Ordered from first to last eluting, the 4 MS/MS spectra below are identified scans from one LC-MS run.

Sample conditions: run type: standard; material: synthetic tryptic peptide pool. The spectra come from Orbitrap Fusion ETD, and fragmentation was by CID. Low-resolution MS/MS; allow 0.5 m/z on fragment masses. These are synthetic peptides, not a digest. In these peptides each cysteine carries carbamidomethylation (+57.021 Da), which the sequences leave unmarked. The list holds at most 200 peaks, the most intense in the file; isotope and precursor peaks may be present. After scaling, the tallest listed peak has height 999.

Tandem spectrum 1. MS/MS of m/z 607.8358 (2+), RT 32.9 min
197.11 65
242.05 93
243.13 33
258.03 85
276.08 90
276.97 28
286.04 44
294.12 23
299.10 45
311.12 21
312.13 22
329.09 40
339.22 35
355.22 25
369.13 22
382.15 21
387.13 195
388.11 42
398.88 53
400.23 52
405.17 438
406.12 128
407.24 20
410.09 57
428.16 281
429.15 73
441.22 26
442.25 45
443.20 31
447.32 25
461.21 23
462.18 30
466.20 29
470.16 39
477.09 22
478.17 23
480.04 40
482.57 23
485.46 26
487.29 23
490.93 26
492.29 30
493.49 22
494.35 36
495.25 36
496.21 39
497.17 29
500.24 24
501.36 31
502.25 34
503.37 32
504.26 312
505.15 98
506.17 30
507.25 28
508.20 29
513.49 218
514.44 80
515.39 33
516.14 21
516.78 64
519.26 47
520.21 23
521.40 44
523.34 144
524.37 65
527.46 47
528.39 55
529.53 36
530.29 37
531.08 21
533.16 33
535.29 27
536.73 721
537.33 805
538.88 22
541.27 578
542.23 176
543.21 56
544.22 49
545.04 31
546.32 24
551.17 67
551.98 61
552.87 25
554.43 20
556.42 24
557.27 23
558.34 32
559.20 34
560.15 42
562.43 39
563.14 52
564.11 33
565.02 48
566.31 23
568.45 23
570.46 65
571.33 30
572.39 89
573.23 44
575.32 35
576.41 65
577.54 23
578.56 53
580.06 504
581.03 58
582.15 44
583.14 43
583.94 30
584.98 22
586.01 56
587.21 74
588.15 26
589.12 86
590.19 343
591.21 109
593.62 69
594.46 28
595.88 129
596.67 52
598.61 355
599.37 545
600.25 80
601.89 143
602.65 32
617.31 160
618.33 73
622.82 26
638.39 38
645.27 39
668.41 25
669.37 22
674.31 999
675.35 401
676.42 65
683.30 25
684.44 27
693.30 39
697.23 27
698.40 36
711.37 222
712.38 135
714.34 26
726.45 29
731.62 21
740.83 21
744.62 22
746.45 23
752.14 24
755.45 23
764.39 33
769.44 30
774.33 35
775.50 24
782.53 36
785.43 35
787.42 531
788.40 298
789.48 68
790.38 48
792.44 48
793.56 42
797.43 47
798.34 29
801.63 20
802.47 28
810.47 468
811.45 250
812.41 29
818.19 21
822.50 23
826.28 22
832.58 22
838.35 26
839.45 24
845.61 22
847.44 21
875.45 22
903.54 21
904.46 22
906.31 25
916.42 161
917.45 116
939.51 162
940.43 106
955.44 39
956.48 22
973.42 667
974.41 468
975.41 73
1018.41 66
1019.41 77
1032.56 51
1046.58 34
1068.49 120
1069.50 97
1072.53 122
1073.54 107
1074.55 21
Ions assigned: {"276.08": "y(2) +EK", "405.17": "y(3) +E", "504.26": "y(4) +V", "617.31": "y(5) +L", "674.31": "y(6) +G", "787.42": "y(7) +I", "916.42": "y(8) +E", "973.42": "y(9) +G", "1072.53": "y(10) +V", "536.73": "y(10)²⁺", "572.39": "y(11)²⁺ +A", "242.05": "b(3) +AAV", "299.10": "b(4) +G", "428.16": "b(5) +E", "541.27": "b(6) +I", "711.37": "b(8) +GL", "810.47": "b(9) +V", "939.51": "b(10) +E", "1068.49": "b(11) +E", "258.03": "y(2)-H2O", "387.13": "y(3)-H2O", "769.44": "y(7)-H2O", "523.34": "b(6)-H2O", "792.44": "b(9)-H2O", "400.23": "a(5)", "598.61": "prec-H2O²⁺", "406.12": "y(3) isotope", "429.15": "b(5) isotope", "505.15": "y(4) isotope", "524.37": "b(6)-H2O isotope", "542.23": "b(6) isotope", "618.33": "y(5) isotope", "675.35": "y(6) isotope", "712.38": "b(8) isotope", "788.40": "y(7) isotope", "811.45": "b(9) isotope", "917.45": "y(8) isotope", "940.43": "b(10) isotope", "974.41": "y(9) isotope", "1069.50": "b(11) isotope"}
Rank 1: AAVGEIGLVEEK
Probability correct: 99%
Backbone bonds with an ion: 11 of 11
Stretches of unproven order: none

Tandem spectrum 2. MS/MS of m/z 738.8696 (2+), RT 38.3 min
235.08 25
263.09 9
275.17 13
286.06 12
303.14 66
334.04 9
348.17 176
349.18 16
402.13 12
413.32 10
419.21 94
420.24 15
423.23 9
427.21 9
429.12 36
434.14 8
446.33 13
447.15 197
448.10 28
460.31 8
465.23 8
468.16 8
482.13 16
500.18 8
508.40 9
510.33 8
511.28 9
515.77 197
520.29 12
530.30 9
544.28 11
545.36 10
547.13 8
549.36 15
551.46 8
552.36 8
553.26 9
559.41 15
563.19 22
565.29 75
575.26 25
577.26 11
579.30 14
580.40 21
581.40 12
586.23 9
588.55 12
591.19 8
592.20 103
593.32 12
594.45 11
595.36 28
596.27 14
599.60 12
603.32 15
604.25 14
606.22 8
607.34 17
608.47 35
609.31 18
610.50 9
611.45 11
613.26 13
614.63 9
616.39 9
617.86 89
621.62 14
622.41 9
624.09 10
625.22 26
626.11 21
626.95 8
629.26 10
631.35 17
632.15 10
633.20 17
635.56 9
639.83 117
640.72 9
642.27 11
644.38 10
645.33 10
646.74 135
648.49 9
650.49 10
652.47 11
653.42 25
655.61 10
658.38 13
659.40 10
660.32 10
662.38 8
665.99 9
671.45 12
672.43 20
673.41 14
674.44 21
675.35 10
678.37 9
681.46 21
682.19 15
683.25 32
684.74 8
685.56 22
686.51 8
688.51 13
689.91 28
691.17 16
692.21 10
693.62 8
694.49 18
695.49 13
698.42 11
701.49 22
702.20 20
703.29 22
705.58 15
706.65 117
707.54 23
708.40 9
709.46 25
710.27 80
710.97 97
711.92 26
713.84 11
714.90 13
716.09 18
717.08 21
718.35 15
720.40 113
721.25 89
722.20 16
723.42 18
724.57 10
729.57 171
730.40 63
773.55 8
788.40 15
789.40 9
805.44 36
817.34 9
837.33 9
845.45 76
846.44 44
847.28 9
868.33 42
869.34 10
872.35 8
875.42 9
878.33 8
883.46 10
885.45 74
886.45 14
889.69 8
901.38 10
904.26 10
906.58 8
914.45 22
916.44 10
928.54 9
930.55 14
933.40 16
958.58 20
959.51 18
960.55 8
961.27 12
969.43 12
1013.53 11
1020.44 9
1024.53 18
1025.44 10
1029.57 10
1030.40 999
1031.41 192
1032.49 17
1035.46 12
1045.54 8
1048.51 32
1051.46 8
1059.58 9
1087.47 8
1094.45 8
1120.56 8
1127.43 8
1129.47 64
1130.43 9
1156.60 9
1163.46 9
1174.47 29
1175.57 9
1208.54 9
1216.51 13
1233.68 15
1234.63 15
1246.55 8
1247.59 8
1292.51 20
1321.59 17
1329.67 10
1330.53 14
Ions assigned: {"592.20": "y(4)", "805.44": "y(6) +NV", "1030.40": "y(8) +PQ", "515.77": "y(8)²⁺", "1129.47": "y(9) +V", "565.29": "y(9)²⁺", "646.74": "y(10)²⁺ +Y", "703.29": "y(11)²⁺ +I", "348.17": "b(3) +AIY", "447.15": "b(4) +V", "885.45": "b(8)", "1048.51": "b(9) +Y", "868.33": "b(8)-NH3", "419.21": "a(4)", "729.57": "prec-H2O²⁺", "448.10": "b(4) isotope", "593.32": "y(4) isotope", "869.34": "b(8)-NH3 isotope", "886.45": "b(8) isotope", "1130.43": "y(9) isotope"}
Rank 1: AIYVPQNVYCIH
Probability correct: 99%
Backbone bonds with an ion: 7 of 11
Stretches of unproven order: P5-Q6, N7-V8, C10-H12

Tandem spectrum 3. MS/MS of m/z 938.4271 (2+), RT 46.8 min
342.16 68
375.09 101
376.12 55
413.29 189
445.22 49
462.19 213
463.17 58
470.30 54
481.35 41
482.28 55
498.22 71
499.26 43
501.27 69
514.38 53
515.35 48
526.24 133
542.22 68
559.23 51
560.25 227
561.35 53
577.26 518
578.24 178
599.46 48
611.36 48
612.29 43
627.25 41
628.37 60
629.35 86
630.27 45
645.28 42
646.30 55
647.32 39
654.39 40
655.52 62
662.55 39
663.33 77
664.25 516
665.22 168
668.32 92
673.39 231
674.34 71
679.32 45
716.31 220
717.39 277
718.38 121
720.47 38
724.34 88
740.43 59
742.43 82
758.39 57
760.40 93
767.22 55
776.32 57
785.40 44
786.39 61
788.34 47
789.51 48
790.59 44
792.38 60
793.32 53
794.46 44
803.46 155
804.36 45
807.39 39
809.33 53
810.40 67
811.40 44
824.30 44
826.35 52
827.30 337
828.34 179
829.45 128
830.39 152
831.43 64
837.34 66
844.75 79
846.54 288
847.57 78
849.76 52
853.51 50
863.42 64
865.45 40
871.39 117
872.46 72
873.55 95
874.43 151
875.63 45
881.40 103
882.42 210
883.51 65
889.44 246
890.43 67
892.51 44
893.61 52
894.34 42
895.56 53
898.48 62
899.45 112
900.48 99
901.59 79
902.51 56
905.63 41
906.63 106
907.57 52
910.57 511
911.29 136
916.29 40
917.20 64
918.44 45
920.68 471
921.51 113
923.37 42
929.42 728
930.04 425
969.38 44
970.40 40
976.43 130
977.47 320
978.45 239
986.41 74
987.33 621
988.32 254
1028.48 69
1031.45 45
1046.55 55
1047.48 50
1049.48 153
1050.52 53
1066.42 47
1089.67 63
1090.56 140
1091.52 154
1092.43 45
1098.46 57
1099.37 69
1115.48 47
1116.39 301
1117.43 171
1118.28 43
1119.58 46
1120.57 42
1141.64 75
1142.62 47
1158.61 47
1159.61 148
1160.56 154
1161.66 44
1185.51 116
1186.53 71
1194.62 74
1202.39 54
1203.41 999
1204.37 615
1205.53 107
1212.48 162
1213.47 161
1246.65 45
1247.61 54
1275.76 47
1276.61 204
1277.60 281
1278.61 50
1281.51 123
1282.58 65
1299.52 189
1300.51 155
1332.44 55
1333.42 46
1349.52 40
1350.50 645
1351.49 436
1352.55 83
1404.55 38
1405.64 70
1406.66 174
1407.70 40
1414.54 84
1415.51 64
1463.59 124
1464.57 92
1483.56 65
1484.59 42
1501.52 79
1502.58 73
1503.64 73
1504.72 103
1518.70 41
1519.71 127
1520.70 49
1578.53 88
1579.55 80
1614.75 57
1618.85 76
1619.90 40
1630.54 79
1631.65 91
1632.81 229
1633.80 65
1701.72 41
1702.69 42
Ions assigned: {"375.09": "y(3) +EAR", "462.19": "y(4) +S", "577.26": "y(5) +N[Deamidated]", "664.25": "y(6) +S", "827.30": "y(7) +Y", "987.33": "y(8) +C", "1116.39": "y(9) +E", "1203.41": "y(10) +S", "1350.50": "y(11) +F", "1463.59": "y(12) +L", "1578.53": "y(13) +D", "846.54": "y(14)²⁺ +L", "413.29": "b(4)", "526.24": "b(5) +L", "673.39": "b(6) +F", "760.40": "b(7) +S", "889.44": "b(8) +E", "1049.48": "b(9) +C", "1212.48": "b(10) +Y", "1299.52": "b(11) +S", "1414.54": "b(12) +N[Deamidated]", "1501.52": "b(13) +S", "1701.72": "b(15) +EA", "445.22": "y(4)-NH3", "809.33": "y(7)-H2O", "969.38": "y(8)-H2O", "1098.46": "y(9)-H2O", "1099.37": "y(9)-NH3", "1332.44": "y(11)-H2O", "742.43": "b(7)-H2O", "871.39": "b(8)-H2O", "1031.45": "b(9)-H2O", "1281.51": "b(11)-H2O", "1483.56": "b(13)-H2O", "929.42": "prec-H2O²⁺", "463.17": "y(4) isotope", "578.24": "y(5) isotope", "665.22": "y(6) isotope", "674.34": "b(6) isotope", "828.34": "y(7) isotope", "872.46": "b(8)-H2O isotope", "890.43": "b(8) isotope", "988.32": "y(8) isotope", "1050.52": "b(9) isotope", "1117.43": "y(9) isotope", "1204.37": "y(10) isotope", "1282.58": "b(11)-H2O isotope", "1300.51": "b(11) isotope", "1351.49": "y(11) isotope", "1415.51": "b(12) isotope", "1464.57": "y(12) isotope", "1502.58": "b(13) isotope", "1579.55": "y(13) isotope", "1702.69": "b(15) isotope"}
Rank 1: LALDLFSECYSN[Deamidated]SEAR
Probability correct: 99%
Backbone bonds with an ion: 13 of 15
Stretches of unproven order: L1-A2, E14-A15

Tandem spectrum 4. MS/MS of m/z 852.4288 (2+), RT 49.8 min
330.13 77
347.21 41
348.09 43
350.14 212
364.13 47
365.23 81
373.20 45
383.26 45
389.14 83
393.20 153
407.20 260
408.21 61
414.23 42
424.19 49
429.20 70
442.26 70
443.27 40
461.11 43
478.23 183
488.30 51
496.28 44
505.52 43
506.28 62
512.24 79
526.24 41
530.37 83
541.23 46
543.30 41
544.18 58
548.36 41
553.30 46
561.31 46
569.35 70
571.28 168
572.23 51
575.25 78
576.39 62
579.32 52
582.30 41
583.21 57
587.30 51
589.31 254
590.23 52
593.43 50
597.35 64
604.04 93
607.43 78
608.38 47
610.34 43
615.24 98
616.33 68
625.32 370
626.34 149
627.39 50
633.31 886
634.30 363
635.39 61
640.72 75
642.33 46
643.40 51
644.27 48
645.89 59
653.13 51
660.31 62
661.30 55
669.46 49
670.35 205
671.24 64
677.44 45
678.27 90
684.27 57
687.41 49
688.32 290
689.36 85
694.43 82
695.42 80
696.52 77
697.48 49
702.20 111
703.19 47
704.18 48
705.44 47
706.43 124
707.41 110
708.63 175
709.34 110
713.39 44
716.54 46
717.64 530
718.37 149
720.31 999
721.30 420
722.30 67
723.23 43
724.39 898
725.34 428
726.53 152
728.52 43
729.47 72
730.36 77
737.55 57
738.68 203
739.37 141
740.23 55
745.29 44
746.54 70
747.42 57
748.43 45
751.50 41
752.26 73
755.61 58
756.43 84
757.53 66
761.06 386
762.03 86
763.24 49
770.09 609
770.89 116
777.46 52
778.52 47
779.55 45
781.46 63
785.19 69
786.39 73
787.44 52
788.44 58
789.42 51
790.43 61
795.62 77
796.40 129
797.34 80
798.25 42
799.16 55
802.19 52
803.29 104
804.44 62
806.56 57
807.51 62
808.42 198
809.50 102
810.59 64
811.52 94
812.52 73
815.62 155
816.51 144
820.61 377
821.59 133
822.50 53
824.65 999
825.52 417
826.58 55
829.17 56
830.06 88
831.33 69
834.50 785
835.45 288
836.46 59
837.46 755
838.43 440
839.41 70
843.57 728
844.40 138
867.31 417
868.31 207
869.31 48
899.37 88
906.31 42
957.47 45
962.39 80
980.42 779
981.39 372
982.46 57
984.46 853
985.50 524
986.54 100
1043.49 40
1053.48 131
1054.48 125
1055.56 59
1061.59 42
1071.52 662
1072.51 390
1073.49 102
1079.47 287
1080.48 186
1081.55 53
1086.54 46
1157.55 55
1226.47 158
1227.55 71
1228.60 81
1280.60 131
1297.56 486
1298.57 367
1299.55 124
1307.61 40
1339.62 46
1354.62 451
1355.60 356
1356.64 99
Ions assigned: {"350.14": "y(3) +PSF", "407.20": "y(4) +G", "633.31": "y(6) +PE", "720.31": "y(7) +S", "867.31": "y(8) +M[Oxidation]", "980.42": "y(9) +I", "1079.47": "y(10) +V", "1226.47": "y(11) +F", "1339.62": "y(12) +I", "365.23": "b(3) +NLH", "478.23": "b(4) +I", "625.32": "b(5) +F", "724.39": "b(6) +V", "837.46": "b(7) +I", "984.46": "b(8) +M[Oxidation]", "1071.52": "b(9) +S", "1297.56": "b(11) +PE", "1354.62": "b(12) +G", "770.09": "b(14)²⁺ +PS", "389.14": "y(4)-H2O", "615.24": "y(6)-H2O", "962.39": "y(9)-H2O", "347.21": "b(3)-H2O", "348.09": "b(3)-NH3", "706.43": "b(6)-H2O", "1053.48": "b(9)-H2O", "1280.60": "b(11)-NH3", "597.35": "a(5)", "843.57": "prec-H2O²⁺", "408.21": "y(4) isotope", "626.34": "b(5) isotope", "634.30": "y(6) isotope", "721.30": "y(7) isotope", "725.34": "b(6) isotope", "838.43": "b(7) isotope", "868.31": "y(8) isotope", "981.39": "y(9) isotope", "985.50": "b(8) isotope", "1072.51": "b(9) isotope", "1080.48": "y(10) isotope", "1227.55": "y(11) isotope", "1298.57": "b(11) isotope", "1355.60": "b(12) isotope"}
Rank 1: NLHIFVIM[Oxidation]SPEGPSF
Probability correct: 99%
Backbone bonds with an ion: 10 of 14
Stretches of unproven order: N1-H3, P10-E11, P13-S14